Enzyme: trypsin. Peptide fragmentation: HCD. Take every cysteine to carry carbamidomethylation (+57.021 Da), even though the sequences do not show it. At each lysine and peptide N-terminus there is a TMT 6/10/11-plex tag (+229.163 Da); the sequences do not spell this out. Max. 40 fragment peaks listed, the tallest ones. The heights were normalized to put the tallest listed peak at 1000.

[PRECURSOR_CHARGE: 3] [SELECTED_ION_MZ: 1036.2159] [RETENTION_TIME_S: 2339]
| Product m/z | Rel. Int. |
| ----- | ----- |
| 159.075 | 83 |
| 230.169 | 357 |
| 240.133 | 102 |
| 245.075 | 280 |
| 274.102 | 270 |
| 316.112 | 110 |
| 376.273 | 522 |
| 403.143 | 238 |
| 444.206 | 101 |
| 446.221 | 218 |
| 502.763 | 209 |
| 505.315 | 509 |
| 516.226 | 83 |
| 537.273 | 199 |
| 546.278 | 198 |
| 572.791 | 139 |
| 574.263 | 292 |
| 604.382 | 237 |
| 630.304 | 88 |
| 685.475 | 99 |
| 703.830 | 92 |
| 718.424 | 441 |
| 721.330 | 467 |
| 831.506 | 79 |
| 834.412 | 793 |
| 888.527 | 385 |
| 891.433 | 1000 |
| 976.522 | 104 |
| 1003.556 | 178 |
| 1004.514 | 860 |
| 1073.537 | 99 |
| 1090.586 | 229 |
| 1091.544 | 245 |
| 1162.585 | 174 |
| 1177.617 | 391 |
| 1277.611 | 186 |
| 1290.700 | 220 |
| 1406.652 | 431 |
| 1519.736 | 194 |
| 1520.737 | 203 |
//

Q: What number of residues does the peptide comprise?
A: A total of 25 residues.

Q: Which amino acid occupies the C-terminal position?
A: Lysine, symbol K.

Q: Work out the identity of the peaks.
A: 376.273 [y1 +K], 505.315 [y2 +E], 604.382 [y3 +V], 718.424 [y4 +N], 831.506 [y5 +L], 888.527 [y6 +G], 1003.556 [y7 +D], 1090.586 [y8 +S], 1177.617 [y9 +S], 1290.700 [y10 +I], 574.263 [b3 +DND], 721.330 [b4 +F], 834.412 [b5 +L], 891.433 [b6 +G], 1004.514 [b7 +L], 1091.544 [b8 +S], 1162.585 [b9 +A], 1277.611 [b10 +D], 1406.652 [b11 +E], 1519.736 [b12 +L], 1073.537 [b8-H2O], 976.522 [a7], 159.075 [internal-SA], 245.075 [internal-DE], 274.102 [internal-SAD], 316.112 [internal-ADE], 403.143 [internal-SADE], 230.169 [cleaved tag], 1520.737 [b12 iso1]

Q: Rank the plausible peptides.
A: DNDFLGLSADELIAIISSDGLNVEK (prob. 0.99)

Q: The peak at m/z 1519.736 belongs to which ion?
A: The peak at m/z 1519.736 comes from b12, that is, the first 12 residues (DNDFLGLSADEL), charge 1+.

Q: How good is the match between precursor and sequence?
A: The calculated value is m/z 1036.2235, and the resulting error is -7.4 ppm.

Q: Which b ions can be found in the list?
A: b3, b4, b5, b6, b7, b8, b9, b10, b11 and b12.

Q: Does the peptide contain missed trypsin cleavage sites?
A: No, none.